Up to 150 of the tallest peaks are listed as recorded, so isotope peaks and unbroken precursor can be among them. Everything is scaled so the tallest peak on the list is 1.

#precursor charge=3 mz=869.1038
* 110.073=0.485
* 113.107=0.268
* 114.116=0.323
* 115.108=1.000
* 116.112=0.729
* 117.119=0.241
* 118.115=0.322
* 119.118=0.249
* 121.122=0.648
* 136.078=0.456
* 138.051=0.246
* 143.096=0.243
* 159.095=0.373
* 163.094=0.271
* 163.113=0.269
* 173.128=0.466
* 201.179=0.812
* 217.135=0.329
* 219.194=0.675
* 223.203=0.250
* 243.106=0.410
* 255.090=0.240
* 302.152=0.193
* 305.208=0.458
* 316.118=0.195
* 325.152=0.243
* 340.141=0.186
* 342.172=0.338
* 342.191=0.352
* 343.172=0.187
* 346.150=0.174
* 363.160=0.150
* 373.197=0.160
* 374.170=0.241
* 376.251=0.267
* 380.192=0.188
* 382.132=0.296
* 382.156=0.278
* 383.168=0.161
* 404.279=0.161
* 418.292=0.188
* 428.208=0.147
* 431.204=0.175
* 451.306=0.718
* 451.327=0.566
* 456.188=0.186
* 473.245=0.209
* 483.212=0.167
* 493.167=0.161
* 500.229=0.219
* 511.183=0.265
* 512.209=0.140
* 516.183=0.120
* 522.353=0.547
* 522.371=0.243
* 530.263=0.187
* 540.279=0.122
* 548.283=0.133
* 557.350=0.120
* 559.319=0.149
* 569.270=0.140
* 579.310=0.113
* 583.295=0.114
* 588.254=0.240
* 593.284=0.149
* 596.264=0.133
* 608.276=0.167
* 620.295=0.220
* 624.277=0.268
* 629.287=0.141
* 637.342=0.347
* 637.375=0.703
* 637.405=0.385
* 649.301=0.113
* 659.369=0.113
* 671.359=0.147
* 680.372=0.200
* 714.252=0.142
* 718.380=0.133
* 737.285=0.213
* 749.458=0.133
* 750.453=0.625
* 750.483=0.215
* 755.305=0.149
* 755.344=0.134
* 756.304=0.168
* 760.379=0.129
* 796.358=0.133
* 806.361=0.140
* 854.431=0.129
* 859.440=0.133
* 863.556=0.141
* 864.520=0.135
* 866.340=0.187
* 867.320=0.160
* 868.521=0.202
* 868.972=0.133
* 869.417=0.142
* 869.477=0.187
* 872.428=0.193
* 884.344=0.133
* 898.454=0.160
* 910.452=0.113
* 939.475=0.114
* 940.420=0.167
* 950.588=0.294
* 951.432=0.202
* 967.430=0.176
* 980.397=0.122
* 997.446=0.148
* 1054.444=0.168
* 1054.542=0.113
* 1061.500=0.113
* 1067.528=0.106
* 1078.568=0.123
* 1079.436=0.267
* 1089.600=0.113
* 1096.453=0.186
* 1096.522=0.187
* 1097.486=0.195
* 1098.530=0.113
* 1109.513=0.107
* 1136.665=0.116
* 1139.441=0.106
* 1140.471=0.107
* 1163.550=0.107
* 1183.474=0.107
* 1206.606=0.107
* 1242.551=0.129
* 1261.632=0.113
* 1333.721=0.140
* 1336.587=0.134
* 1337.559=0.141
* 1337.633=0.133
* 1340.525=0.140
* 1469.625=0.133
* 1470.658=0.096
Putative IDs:
* VNQMIEDHEPFEGESLLDAK[iTRAQ8plex] (99%)
Mods: an iTRAQ 8-plex tag on K20
Formula: C106[13C]7H177N28[15N]O39S
Theoretical neutral mass: 2604.2684 Da
Error: +8.1 ppm
Share of listed intensity explained: 31%
Bond coverage: 10 of 19
Neutral mass: 2604.290 Da
Peak labels: imm H (110.073) | reporter ion (113.107) | reporter ion (114.116) | reporter ion (115.108) | reporter ion (116.112) | reporter ion (117.119) | reporter ion (118.115) | reporter ion (119.118) | reporter ion (121.122) | b3-NH3 (325.152) | b3 (342.172) | MIE internal (374.170) | EDH internal (382.132) | y1 (451.327) | b4-NH3 (456.188) | y2 (522.353) | b5-NH3 (569.270) | b10-H2O^2 (588.254) | y3 (637.375) | y4 (750.453) | b13-NH3^2 (755.305) | y5 (863.556) | y6 (950.588) | b8 (967.430) | b9-NH3 (1079.436) | b9 (1096.453) | b12 (1469.625)

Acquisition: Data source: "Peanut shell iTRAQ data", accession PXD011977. Species: Arachis hypogaea. Conditions of this sample: run type: fraction series; material: shell; extract: high-pH reversed-phase peptide fraction; itraq channels: mixed treatment conditions. Proteins were proteolysed with trypsin. MS/MS acquired on TripleTOF 5600.